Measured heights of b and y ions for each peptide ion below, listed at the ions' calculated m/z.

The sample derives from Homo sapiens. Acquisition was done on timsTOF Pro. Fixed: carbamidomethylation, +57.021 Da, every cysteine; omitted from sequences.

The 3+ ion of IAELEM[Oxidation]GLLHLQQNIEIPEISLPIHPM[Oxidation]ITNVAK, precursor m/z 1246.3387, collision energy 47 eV
m/z: 218.150, h: 26, label: y2+
m/z: 532.309, h: 93, label: y5+
m/z: 556.298, h: 29, label: b5+
m/z: 618.836, h: 87, label: b11++
m/z: 618.842, h: 83, label: y11++
m/z: 760.355, h: 51, label: b7+
m/z: 860.459, h: 95, label: b15++
m/z: 873.439, h: 54, label: b8+
m/z: 888.490, h: 22, label: y16++
m/z: 889.481, h: 68, label: y8+
m/z: 924.980, h: 100, label: b16++
m/z: 945.032, h: 55, label: y17++
m/z: 981.522, h: 67, label: b17++
m/z: 986.523, h: 56, label: b9+
m/z: 1094.570, h: 33, label: b19++
m/z: 1151.112, h: 43, label: b20++
m/z: 1236.666, h: 16, label: b11+
m/z: 1236.677, h: 62, label: y11+
m/z: 1251.175, h: 26, label: y22++
m/z: 1307.717, h: 72, label: y23++
m/z: 1356.238, h: 80, label: b24++
m/z: 1376.247, h: 55, label: y24++
m/z: 1432.789, h: 43, label: y25++
m/z: 1517.842, h: 23, label: y27++

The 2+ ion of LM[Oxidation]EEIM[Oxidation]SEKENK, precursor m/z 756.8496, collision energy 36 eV
m/z: 261.127, h: 41, label: b2+
m/z: 390.169, h: 91, label: b3+
m/z: 390.198, h: 41, label: y3+
m/z: 518.293, h: 34, label: y4+
m/z: 519.212, h: 39, label: b4+
m/z: 632.296, h: 53, label: b5+
m/z: 647.336, h: 52, label: y5+
m/z: 734.368, h: 9, label: y6+
m/z: 779.331, h: 46, label: b6+
m/z: 881.403, h: 95, label: y7+
m/z: 994.487, h: 100, label: y8+
m/z: 1123.501, h: 51, label: b9+
m/z: 1123.530, h: 41, label: y9+
m/z: 1252.544, h: 25, label: b10+
m/z: 1252.573, h: 68, label: y10+

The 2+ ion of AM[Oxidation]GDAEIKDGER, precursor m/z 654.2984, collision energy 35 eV
m/z: 361.183, h: 66, label: y3+
m/z: 391.128, h: 62, label: b4+
m/z: 462.165, h: 72, label: b5+
m/z: 476.210, h: 47, label: y4+
m/z: 591.208, h: 31, label: b6+
m/z: 604.305, h: 99, label: y5+
m/z: 704.292, h: 53, label: b7+
m/z: 717.389, h: 54, label: y6+
m/z: 832.387, h: 36, label: b8+
m/z: 846.432, h: 100, label: y7+
m/z: 917.469, h: 55, label: y8+
m/z: 947.414, h: 48, label: b9+
m/z: 1032.496, h: 50, label: y9+
m/z: 1089.517, h: 30, label: y10+

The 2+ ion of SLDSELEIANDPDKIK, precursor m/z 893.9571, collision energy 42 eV
m/z: 260.197, h: 20, label: y2+
m/z: 316.150, h: 24, label: b3+
m/z: 388.292, h: 22, label: y3+
m/z: 403.182, h: 53, label: b4+
m/z: 532.225, h: 47, label: b5+
m/z: 600.372, h: 100, label: y5+
m/z: 645.309, h: 20, label: b6+
m/z: 715.398, h: 20, label: y6+
m/z: 774.352, h: 25, label: b7+
m/z: 829.441, h: 21, label: y7+
m/z: 887.436, h: 18, label: b8+
m/z: 900.479, h: 96, label: y8+
m/z: 958.473, h: 11, label: b9+
m/z: 1013.563, h: 38, label: y9+
m/z: 1142.605, h: 23, label: y10+
m/z: 1187.543, h: 5, label: b11+
m/z: 1255.689, h: 13, label: y11+
m/z: 1471.764, h: 22, label: y13+
m/z: 1640.801, h: 25, label: b15+

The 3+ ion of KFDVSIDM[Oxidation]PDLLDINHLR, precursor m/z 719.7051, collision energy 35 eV
m/z: 270.156, h: 76, label: y4++
m/z: 288.203, h: 45, label: y2+
m/z: 326.698, h: 39, label: y5++
m/z: 384.212, h: 27, label: y6++
m/z: 391.198, h: 24, label: b3+
m/z: 425.262, h: 44, label: y3+
m/z: 440.754, h: 28, label: y7++
m/z: 476.726, h: 89, label: b8++
m/z: 490.266, h: 25, label: b4+
m/z: 497.296, h: 34, label: y8++
m/z: 525.252, h: 38, label: b9++
m/z: 539.305, h: 41, label: y4+
m/z: 554.809, h: 37, label: y9++
m/z: 577.298, h: 46, label: b5+
m/z: 582.766, h: 66, label: b10++
m/z: 603.336, h: 51, label: y10++
m/z: 652.389, h: 52, label: y5+
m/z: 676.853, h: 53, label: y11++
m/z: 690.382, h: 39, label: b6+
m/z: 734.367, h: 29, label: y12++
m/z: 767.416, h: 100, label: y6+
m/z: 805.409, h: 28, label: b7+
m/z: 834.425, h: 28, label: y14++
m/z: 880.500, h: 51, label: y7+
m/z: 883.959, h: 32, label: y15++
m/z: 941.472, h: 34, label: y16++
m/z: 952.444, h: 61, label: b8+
m/z: 991.998, h: 31, label: b17++
m/z: 993.584, h: 23, label: y8+
m/z: 1015.007, h: 25, label: y17++
m/z: 1108.611, h: 12, label: y9+
m/z: 1164.524, h: 22, label: b10+
m/z: 1205.664, h: 13, label: y10+
m/z: 1277.608, h: 30, label: b11+

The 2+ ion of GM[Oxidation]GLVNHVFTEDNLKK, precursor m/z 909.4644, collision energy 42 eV
m/z: 474.238, h: 74, label: b5+
m/z: 502.335, h: 100, label: y4+
m/z: 725.340, h: 35, label: b7+
m/z: 824.408, h: 57, label: b8+
m/z: 847.452, h: 40, label: y7+
m/z: 971.477, h: 67, label: b9+
m/z: 1230.648, h: 74, label: y10+

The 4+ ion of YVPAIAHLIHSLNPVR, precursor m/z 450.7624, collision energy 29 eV
m/z: 263.139, h: 41, label: b2+
m/z: 371.240, h: 100, label: y3+
m/z: 411.733, h: 40, label: y7++
m/z: 433.250, h: 45, label: b8++
m/z: 468.275, h: 24, label: y8++
m/z: 485.283, h: 31, label: y4+
m/z: 524.817, h: 41, label: y9++
m/z: 544.313, h: 5, label: b5+
m/z: 593.346, h: 29, label: y10++
m/z: 598.367, h: 30, label: y5+
m/z: 628.865, h: 51, label: y11++
m/z: 685.399, h: 38, label: y6+
m/z: 685.407, h: 51, label: y12++
m/z: 822.458, h: 34, label: y7+
m/z: 935.542, h: 27, label: y8+
m/z: 1048.626, h: 6, label: y9+
m/z: 1185.685, h: 16, label: y10+

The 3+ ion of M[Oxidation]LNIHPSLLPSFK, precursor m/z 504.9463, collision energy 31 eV
m/z: 261.127, h: 29, label: b2+
m/z: 294.181, h: 23, label: y2+
m/z: 296.179, h: 7, label: y5++
m/z: 375.170, h: 26, label: b3+
m/z: 381.213, h: 27, label: y3+
m/z: 396.237, h: 12, label: y7++
m/z: 405.202, h: 19, label: b7++
m/z: 444.763, h: 17, label: y8++
m/z: 461.744, h: 23, label: b8++
m/z: 478.266, h: 100, label: y4+
m/z: 488.254, h: 14, label: b4+
m/z: 513.293, h: 26, label: y9++
m/z: 569.835, h: 13, label: y10++
m/z: 591.350, h: 25, label: y5+
m/z: 625.313, h: 9, label: b5+
m/z: 626.856, h: 20, label: y11++
m/z: 704.434, h: 9, label: y6+
m/z: 722.365, h: 5, label: b6+
m/z: 791.466, h: 29, label: y7+
m/z: 888.519, h: 26, label: y8+
m/z: 922.482, h: 5, label: b8+
m/z: 1025.578, h: 11, label: y9+
m/z: 1035.566, h: 3, label: b9+

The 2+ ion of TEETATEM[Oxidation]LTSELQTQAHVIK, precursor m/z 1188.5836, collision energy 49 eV
m/z: 231.098, h: 74, label: b2+
m/z: 260.197, h: 66, label: y2+
m/z: 359.265, h: 58, label: y3+
m/z: 461.188, h: 72, label: b4+
m/z: 496.324, h: 47, label: y4+
m/z: 532.225, h: 62, label: b5+
m/z: 567.361, h: 31, label: y5+
m/z: 633.273, h: 31, label: b6+
m/z: 695.420, h: 31, label: y6+
m/z: 762.315, h: 65, label: b7+
m/z: 796.468, h: 85, label: y7+
m/z: 909.351, h: 100, label: b8+
m/z: 924.526, h: 15, label: y8+
m/z: 1022.435, h: 69, label: b9+
m/z: 1037.610, h: 50, label: y9+
m/z: 1123.482, h: 14, label: b10+
m/z: 1166.653, h: 55, label: y10+
m/z: 1253.685, h: 95, label: y11+
m/z: 1339.557, h: 61, label: b12+
m/z: 1354.733, h: 34, label: y12+

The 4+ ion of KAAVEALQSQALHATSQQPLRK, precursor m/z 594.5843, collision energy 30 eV
m/z: 200.139, h: 11, label: b2+
m/z: 257.179, h: 34, label: y4++
m/z: 271.176, h: 22, label: b3+
m/z: 303.214, h: 23, label: y2+
m/z: 370.245, h: 24, label: b4+
m/z: 406.237, h: 14, label: b8++
m/z: 416.298, h: 14, label: y3+
m/z: 449.753, h: 19, label: b9++
m/z: 479.277, h: 17, label: y8++
m/z: 499.287, h: 33, label: b5+
m/z: 513.351, h: 100, label: y4+
m/z: 513.783, h: 13, label: b10++
m/z: 514.796, h: 25, label: y9++
m/z: 549.301, h: 13, label: b11++
m/z: 570.325, h: 93, label: b6+
m/z: 583.325, h: 25, label: y10++
m/z: 639.867, h: 8, label: y11++
m/z: 641.409, h: 37, label: y5+
m/z: 674.373, h: 7, label: b13++
m/z: 675.386, h: 30, label: y12++
m/z: 683.409, h: 42, label: b7+
m/z: 709.891, h: 13, label: b14++
m/z: 739.415, h: 28, label: y13++
m/z: 760.415, h: 19, label: b15++
m/z: 769.468, h: 12, label: y6+
m/z: 782.931, h: 27, label: y14++
m/z: 803.931, h: 6, label: b16++
m/z: 811.467, h: 13, label: b8+
m/z: 846.961, h: 6, label: y15++
m/z: 856.500, h: 29, label: y7+
m/z: 867.960, h: 19, label: b17++
m/z: 898.499, h: 3, label: b9+
m/z: 903.503, h: 14, label: y16++
m/z: 931.990, h: 14, label: b18++
m/z: 939.021, h: 16, label: y17++
m/z: 957.548, h: 19, label: y8+
m/z: 1003.543, h: 15, label: y18++
m/z: 1028.585, h: 26, label: y9+
m/z: 1053.077, h: 15, label: y19++
m/z: 1097.595, h: 14, label: b11+
m/z: 1165.644, h: 11, label: y10+
m/z: 1210.679, h: 15, label: b12+
m/z: 1278.728, h: 2, label: y11+
m/z: 1349.765, h: 15, label: y12+
m/z: 1418.775, h: 3, label: b14+

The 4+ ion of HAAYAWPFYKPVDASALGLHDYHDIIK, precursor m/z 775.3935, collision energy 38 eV
m/z: 209.103, h: 37, label: b2+
m/z: 260.197, h: 40, label: y2+
m/z: 399.190, h: 50, label: b7++
m/z: 443.204, h: 47, label: b4+
m/z: 514.241, h: 100, label: b5+
m/z: 520.762, h: 38, label: y8++
m/z: 554.256, h: 44, label: b9++
m/z: 577.304, h: 41, label: y9++
m/z: 605.814, h: 56, label: y10++
m/z: 618.303, h: 82, label: b10++
m/z: 625.367, h: 22, label: y5+
m/z: 662.356, h: 59, label: y11++
m/z: 666.830, h: 32, label: b11++
m/z: 700.320, h: 19, label: b6+
m/z: 716.364, h: 45, label: b12++
m/z: 776.910, h: 42, label: y14++
m/z: 788.430, h: 43, label: y6+
m/z: 809.396, h: 49, label: b14++
m/z: 834.423, h: 72, label: y15++
m/z: 852.912, h: 44, label: b15++
m/z: 883.957, h: 63, label: y16++
m/z: 888.431, h: 9, label: b16++
m/z: 903.457, h: 34, label: y7+
m/z: 932.484, h: 35, label: y17++
m/z: 944.441, h: 37, label: b8+
m/z: 996.531, h: 50, label: y18++
m/z: 1040.516, h: 41, label: y8+
m/z: 1078.063, h: 37, label: y19++
m/z: 1107.505, h: 37, label: b9+
m/z: 1153.600, h: 11, label: y9+
m/z: 1200.123, h: 38, label: y21++
m/z: 1210.621, h: 8, label: y10+
m/z: 1235.600, h: 10, label: b10+
m/z: 1237.600, h: 41, label: b22++

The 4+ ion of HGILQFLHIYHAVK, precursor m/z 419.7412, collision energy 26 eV
m/z: 195.088, h: 24, label: b2+
m/z: 246.181, h: 14, label: y2+
m/z: 308.172, h: 52, label: b3+
m/z: 309.174, h: 19, label: y5++
m/z: 317.218, h: 17, label: y3+
m/z: 421.256, h: 33, label: b4+
m/z: 434.245, h: 100, label: y7++
m/z: 454.277, h: 27, label: y4+
m/z: 473.767, h: 23, label: b8++
m/z: 530.309, h: 18, label: b9++
m/z: 549.314, h: 19, label: b5+
m/z: 564.322, h: 15, label: y9++
m/z: 617.341, h: 20, label: y5+
m/z: 680.370, h: 11, label: b11++
m/z: 696.383, h: 31, label: b6+
m/z: 730.425, h: 20, label: y6+
m/z: 741.435, h: 9, label: y12++
m/z: 809.467, h: 25, label: b7+
m/z: 867.484, h: 17, label: y7+
m/z: 980.568, h: 12, label: y8+